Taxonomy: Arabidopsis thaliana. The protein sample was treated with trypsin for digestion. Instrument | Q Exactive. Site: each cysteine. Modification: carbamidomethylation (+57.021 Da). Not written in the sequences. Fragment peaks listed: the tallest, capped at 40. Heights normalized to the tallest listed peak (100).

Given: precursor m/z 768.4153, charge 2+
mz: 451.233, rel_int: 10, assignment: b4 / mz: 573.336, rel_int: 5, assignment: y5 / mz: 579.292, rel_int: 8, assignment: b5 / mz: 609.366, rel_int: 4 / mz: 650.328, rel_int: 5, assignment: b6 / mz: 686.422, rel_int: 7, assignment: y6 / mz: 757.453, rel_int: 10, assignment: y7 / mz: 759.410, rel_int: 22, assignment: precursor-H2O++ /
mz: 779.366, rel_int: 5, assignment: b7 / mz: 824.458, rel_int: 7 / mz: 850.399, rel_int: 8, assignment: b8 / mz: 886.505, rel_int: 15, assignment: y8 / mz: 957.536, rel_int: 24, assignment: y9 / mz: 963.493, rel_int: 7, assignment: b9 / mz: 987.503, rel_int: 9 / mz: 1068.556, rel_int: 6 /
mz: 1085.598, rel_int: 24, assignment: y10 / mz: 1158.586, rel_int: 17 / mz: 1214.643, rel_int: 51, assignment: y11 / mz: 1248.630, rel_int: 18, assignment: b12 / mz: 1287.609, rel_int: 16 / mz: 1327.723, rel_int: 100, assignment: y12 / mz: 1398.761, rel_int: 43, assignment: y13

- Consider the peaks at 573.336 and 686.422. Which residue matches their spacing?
  The gap equals 113.086 and corresponds to leucine or isoleucine (L/I), which has a residue mass of 113.084.

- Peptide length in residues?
  It has 14 residues.

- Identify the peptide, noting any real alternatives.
  HALEQAEALGIDIR
Estimated probability: 0.99

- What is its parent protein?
  Magnesium-chelatase subunit ChlH, chloroplastic (CHLH, Q9FNB0), residues 1123 to 1136 (not unique: other genes encoding it, 1).

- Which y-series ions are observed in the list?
  y5, y6, y7, y8, y9, y10, y11, y12 and y13.

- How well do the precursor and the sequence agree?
  Theory gives m/z 768.4125; the error is then +3.7 ppm.

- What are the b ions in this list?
  b4, b5, b6, b7, b8, b9 and b12.